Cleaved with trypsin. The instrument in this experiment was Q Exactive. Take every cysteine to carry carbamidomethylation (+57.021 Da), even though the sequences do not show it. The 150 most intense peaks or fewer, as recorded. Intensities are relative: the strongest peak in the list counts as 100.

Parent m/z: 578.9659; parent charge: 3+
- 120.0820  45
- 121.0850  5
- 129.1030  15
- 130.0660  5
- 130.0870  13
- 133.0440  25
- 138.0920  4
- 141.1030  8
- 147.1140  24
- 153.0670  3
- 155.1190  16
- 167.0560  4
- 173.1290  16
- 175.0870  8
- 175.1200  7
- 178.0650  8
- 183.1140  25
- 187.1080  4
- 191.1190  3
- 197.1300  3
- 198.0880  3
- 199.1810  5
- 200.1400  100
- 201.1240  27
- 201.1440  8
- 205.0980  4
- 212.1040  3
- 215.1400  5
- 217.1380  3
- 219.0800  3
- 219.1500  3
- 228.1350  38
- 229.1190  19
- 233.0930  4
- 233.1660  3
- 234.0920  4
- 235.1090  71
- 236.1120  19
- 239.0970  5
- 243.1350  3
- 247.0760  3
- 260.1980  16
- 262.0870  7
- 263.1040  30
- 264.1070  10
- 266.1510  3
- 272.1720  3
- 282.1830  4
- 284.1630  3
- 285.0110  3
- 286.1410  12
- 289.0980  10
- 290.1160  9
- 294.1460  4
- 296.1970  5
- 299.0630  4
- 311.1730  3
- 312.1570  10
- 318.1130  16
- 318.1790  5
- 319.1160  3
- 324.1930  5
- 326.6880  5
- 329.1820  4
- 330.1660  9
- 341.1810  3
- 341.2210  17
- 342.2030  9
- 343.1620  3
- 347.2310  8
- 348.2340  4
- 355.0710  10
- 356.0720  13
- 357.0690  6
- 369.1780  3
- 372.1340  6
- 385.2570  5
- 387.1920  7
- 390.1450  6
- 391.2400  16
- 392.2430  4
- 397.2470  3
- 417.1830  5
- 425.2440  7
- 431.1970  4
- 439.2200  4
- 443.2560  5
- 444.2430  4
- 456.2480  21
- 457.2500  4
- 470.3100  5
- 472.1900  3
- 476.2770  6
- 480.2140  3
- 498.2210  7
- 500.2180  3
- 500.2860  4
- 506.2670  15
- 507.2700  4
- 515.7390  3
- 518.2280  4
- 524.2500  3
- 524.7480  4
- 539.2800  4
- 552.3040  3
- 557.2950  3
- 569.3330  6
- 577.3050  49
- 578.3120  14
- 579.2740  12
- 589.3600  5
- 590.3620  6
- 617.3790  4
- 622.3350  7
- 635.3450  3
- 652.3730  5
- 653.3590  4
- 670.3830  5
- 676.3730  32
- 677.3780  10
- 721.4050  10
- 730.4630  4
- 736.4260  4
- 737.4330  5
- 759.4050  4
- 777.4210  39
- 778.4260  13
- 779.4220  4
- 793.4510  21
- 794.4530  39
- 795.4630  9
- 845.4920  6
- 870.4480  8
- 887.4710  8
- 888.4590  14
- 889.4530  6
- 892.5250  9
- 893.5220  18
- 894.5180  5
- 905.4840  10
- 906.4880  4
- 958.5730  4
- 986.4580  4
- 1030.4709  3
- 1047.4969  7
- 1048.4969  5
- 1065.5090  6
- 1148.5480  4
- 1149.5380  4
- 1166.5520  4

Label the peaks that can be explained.
147.1140 y1 +K, 260.1980 y2 +I, 391.2400 y3 +M, 506.2670 y4 +D, 577.3050 y5 +A, 676.3730 y6 +V, 777.4210 y7 +T, 905.4840 y8 +Q, 1065.5090 y9 +C, 1166.5520 y10 +T, 228.1350 b2 +NL, 341.2210 b3 +L, 456.2480 b4 +D, 569.3330 b5 +L, 670.3830 b6 +T, 129.1030 y1-18, 130.0870 y1-17, 759.4050 y7-18, 887.4710 y8-18, 888.4590 y8-17, 444.2430 y8-18^2+, 1047.4969 y9-18, 524.2500 y9-18^2+, 524.7480 y9-17^2+, 1148.5480 y10-18, 324.1930 b3-17, 439.2200 b4-17, 552.3040 b5-17, 652.3730 b6-18, 653.3590 b6-17, 200.1400 a2, 286.1410 int VAD, 311.1730 int QTV-18, 312.1570 int DLT-18, 318.1130 int ADM, 329.1820 int QTV, 330.1660 int DLT, 342.2030 int LLD, 372.1340 int TCQ-18, 387.1920 int TVAD, 390.1450 int TCQ, 417.1830 int VADM, 431.1970 int ADMI, 443.2560 int LDLT, 133.0440 imm(C(cam)), 201.1440 a2 isotope, 319.1160 int ADM isotope, 392.2430 y3 isotope, 457.2500 b4 isotope, 507.2700 y4 isotope, 578.3120 y5 isotope, 677.3780 y6 isotope, 778.4260 y7 isotope, 906.4880 y8 isotope, 1048.4969 y9-18 isotope

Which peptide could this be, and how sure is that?
NLLDLTCQTVADMIK, 99%